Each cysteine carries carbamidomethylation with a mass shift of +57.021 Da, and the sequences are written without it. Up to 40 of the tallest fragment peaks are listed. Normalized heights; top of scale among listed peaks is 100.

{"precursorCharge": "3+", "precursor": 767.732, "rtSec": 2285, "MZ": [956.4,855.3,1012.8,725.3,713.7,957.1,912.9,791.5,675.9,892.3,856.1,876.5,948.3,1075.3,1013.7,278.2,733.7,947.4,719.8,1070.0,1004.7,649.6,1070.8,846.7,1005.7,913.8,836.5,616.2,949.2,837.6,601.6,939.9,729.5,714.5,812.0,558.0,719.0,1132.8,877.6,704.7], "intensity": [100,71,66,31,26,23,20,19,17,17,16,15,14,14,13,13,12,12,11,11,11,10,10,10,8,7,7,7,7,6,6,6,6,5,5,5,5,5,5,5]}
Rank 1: YNISDSRPHVQQFQNAIRK 0.99
Elemental formula: C100H157N33O30; Intensity explained: 62%; Bond coverage: 13 of 18; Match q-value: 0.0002; Species: Saccharomyces cerevisiae; Measured neutral mass: 2300.174 Da; Stretches of unproven order: P8-H9, N15-K19
Peak identities:
601.6	y(5)
729.5	y(6)
876.5	y(7)
1004.7	y(8)
1132.8	y(9)
616.2	y(10)^2
733.7	y(12)^2
812.0	y(13)^2
855.3	y(14)^2
912.9	y(15)^2
956.4	y(16)^2
1012.8	y(17)^2
1070.0	y(18)^2
278.2	b(2)
836.5	b(7)
649.6	b(11)^2
558.0	y(9)-H2O^2
713.7	b(12)^2 or y(18)^3
877.6	y(7) M+1
1005.7	y(8) M+1

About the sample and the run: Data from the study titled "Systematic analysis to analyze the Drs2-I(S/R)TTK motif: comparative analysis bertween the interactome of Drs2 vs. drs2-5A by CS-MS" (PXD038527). The sample is from Saccharomyces cerevisiae. Recorded for this sample: material: cells; treatment: DSSO crosslinking 2.5 mM; extract: GFP-Trap pull-down. The proteins were cleaved with trypsin. Acquisition details: instrument LTQ Orbitrap Velos, fragmentation CID. Low-resolution MS/MS; allow 0.5 m/z on fragment masses.